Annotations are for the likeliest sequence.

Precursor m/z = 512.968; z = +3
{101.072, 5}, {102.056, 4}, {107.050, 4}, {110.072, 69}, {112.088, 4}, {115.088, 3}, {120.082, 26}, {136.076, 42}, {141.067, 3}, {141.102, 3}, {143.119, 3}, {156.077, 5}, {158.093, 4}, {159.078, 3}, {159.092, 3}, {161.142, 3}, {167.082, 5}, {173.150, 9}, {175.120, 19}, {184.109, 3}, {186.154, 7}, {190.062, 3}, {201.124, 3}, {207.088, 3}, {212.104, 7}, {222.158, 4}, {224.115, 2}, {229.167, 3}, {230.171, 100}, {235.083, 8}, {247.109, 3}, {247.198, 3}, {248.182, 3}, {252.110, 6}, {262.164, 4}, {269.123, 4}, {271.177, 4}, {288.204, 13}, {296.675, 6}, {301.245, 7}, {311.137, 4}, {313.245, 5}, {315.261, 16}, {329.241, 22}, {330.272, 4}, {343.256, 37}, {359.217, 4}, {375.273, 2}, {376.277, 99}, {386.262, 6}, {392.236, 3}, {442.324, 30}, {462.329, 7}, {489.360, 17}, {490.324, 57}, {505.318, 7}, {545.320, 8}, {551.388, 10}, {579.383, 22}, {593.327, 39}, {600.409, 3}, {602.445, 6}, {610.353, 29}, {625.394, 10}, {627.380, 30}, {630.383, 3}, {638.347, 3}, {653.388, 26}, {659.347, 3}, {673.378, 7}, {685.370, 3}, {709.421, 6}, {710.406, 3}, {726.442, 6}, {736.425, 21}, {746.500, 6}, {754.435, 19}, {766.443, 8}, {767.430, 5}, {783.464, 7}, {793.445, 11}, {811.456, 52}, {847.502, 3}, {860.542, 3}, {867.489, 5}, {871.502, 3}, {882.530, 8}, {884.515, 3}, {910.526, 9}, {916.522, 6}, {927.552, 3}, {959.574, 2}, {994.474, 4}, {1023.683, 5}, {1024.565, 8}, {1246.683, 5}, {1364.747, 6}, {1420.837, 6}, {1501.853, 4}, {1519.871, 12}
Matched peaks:
110.072  H immonium
120.082  F immonium
136.076  Y immonium
141.067  internal-TG-H2O
159.078  internal-TG
224.115  internal-NH-CO
230.171  cleaved tag
252.110  internal-NH
311.137  internal-FY
315.261  a1
343.256  b1
376.277  y1
392.236  y5++
462.329  a2
490.324  b2
610.353  y3-NH3
625.394  a3
627.380  y3
653.388  b3
709.421  y4-NH3
726.442  y4
736.425  b4-H2O
754.435  b4
766.443  y5-NH3
783.464  y5
793.445  b5-H2O
811.456  b5
867.489  y6-NH3
882.530  a6
884.515  y6
910.526  b6
1024.565  b7
Proposed sequence: (+229.16)-LFYTGVNHK(+229.16)
Posterior probability: 0.99
Explained intensity: 62%
Bonds covered: 8 of 8
Source protein: Elongation factor G (fusA, Q0K611)
Species: Cupriavidus necator
Termini: one end was not made by the enzyme

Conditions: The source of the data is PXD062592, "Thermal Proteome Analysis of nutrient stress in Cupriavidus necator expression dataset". Species sampled: Cupriavidus necator H16. Protease for the digest: trypsin. The measurements were made on Q Exactive. Note that fragments of known charge are reported as if singly charged.